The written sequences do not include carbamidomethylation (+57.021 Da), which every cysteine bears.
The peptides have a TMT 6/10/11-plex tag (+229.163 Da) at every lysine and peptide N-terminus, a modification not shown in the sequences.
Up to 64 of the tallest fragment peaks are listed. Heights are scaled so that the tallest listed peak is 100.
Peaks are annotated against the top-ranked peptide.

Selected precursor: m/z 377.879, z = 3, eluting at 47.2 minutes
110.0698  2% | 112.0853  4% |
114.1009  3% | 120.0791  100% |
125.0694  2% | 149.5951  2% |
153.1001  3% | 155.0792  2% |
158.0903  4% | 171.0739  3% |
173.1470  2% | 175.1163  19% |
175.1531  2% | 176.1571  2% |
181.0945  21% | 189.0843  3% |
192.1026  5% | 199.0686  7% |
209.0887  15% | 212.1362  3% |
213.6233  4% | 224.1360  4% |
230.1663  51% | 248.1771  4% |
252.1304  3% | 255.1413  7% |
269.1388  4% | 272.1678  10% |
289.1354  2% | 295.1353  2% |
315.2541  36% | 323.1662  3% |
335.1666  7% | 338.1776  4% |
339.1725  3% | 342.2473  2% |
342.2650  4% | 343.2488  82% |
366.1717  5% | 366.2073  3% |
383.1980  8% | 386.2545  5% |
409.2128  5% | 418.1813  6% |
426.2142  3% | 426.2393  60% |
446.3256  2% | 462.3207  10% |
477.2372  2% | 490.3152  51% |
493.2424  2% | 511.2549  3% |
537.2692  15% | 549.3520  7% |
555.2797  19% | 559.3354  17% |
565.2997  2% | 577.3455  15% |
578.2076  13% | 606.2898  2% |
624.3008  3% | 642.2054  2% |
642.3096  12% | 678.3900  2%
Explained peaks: y1 +R 175.1163, y2 +P 272.1678, y4 +AT[Dehydrated] 426.2393, y4²⁺ 213.6233, y5 +E 555.2797, y6 +S 642.3096, b1 +I 343.2488, b2 +F 490.3152, b3 +S 577.3455, y1-NH3 158.0903, y2-NH3 255.1413, y3-NH3 338.1776, y4-NH3 409.2128, y5-H2O 537.2692, y5-H2O²⁺ 269.1388, y6-H2O 624.3008, b3-H2O 559.3354, a1 315.2541, a2 462.3207, a3 549.3520, internal-T[Dehydrated]P-CO 153.1001, internal-AT[Dehydrated] 155.0792, internal-T[Dehydrated]P 181.0945, internal-AT[Dehydrated]P 252.1304, imm(R-NH3) 112.0853, imm(F) 120.0791, intact tag 230.1663
Candidate sequences:
#1 IFSEAT[Dehydrated]PR, 90%
Modified residues: dehydration on T6
Monoisotopic mass: 1130.6287 Da
Matched intensity: 80%
Backbone bonds with an ion: 6 of 7
Organism: Mus musculus
Observed mass: 1130.615 Da

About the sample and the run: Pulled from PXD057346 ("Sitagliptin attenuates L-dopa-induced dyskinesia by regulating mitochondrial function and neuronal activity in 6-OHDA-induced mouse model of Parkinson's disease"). Origin (species): Mus musculus. The sample: run type: fraction series; material: striatum; mixed conditions: vehicle + L-dopa and sitagliptin + L-dopa; fraction: fraction 01. Digestion: trypsin. Acquisition details: instrument Orbitrap Exploris 240, fragmentation HCD.